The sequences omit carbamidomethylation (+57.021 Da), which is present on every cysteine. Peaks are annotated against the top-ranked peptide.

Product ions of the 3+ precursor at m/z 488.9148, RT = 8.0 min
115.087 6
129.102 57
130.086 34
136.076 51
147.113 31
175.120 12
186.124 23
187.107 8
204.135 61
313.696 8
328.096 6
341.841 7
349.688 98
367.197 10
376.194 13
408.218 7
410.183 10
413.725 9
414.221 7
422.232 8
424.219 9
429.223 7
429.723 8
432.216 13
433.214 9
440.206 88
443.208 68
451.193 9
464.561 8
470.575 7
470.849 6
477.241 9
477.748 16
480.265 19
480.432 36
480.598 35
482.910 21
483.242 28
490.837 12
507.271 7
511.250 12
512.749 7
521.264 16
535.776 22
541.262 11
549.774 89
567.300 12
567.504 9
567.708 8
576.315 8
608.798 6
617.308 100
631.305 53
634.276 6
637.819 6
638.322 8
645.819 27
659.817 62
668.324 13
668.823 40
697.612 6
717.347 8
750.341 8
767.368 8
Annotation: y1 +K = 147.113; y2 +G = 204.135; y3 +Y = 367.197; y4 +G = 424.219; y5 +S = 511.250; y7 +QQ = 767.368; b7(2+) = 349.688; b9(2+) +QQ = 477.748; b10(2+) +S = 521.264; b11(2+) +G = 549.774; b12(2+) +Y = 631.305; b13(2+) +G = 659.817; y1-18 = 129.102; y1-17 = 130.086; y2-18 = 186.124; y2-17 = 187.107; y7-17 = 750.341; b10-17(2+) = 512.749; b11-17(2+) = 541.262; precursor-18(3+) = 482.910; precursor-17(3+) = 483.242; Imm-Y = 136.076
Call: ARGR(+28.03)GGDQQSGYGK (toss-up); AR(+28.03)GRGGDQQSGYGK (toss-up)
These differ only in where the modification sits.
Protein: Isoform 3 of Heterogeneous nuclear ribonucleoprotein D0 (HNRNPD, Q14103-3); Location: 279-292; Taxon: Homo sapiens; Neutral mass: 1463.723 Da

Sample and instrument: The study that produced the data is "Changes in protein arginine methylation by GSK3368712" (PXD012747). Sample origin: Homo sapiens. Digestion of the proteins employed trypsin. Note that fragmentation was by HCD.